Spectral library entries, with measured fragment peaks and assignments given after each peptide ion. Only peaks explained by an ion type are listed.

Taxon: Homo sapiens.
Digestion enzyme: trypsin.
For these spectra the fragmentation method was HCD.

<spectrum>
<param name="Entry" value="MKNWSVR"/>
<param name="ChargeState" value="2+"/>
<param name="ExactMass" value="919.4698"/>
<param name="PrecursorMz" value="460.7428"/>
<peak_mz>175.119 243.116 260.144 361.222 374.186 386.709 395.224 452.230 547.300 644.318 661.343 789.439</peak_mz>
<height>101 38 89 104 52 57 163 48 226 65 999 148</height>
<annotation>"y1" "b2-NH3" "b2" "y3" "b3" "y6-NH3++" "y6++" "p-NH3++" "y4" "y5-NH3" "y5" "y6"</annotation>
</spectrum>
ID confidence: firm, 99%